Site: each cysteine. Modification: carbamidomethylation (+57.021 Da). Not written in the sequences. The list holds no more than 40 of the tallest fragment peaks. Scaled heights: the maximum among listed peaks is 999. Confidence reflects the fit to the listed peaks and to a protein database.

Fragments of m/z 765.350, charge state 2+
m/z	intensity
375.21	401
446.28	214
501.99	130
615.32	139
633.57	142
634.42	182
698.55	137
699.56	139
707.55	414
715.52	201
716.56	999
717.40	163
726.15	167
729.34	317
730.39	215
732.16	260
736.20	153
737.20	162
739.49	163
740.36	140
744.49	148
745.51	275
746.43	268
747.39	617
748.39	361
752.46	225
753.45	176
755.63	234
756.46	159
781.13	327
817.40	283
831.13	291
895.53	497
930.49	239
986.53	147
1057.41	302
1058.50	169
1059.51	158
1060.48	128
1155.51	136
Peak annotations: 716.56 -> prec-H3PO4++; 375.21 -> y3; 1057.41 -> b10-H3PO4; 817.40 -> y7; 930.49 -> y8; 446.28 -> y4; 1058.50 -> b10-H3PO4 isotope; 744.49 -> b7-H3PO4; 986.53 -> b9-H3PO4; 615.32 -> b6-H3PO4; 1155.51 -> b10; 501.99 -> b5-H3PO4
Leading candidate: S(ph)MTAELEELASIR (90%) / SMT(ph)AELEELASIR (5%)
Localization is not certain.
Calculated mass: 1528.6844 Da
Explained intensity: 33%
Cleavages seen: 4 of 12
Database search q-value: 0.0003
Protein's organism: Mus musculus
Observed mass: 1528.685 Da
Residues the ladder does not order: S1-E5, E7-L9, S11-R13

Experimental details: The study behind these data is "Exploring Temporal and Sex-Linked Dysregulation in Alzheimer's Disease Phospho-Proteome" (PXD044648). The biological source of the sample is Mus musculus. The proteins underwent trypsin digestion. For these measurements the instrument was LTQ Orbitrap Elite and fragmentation was done by CID. Fragment tolerance: 0.5 m/z.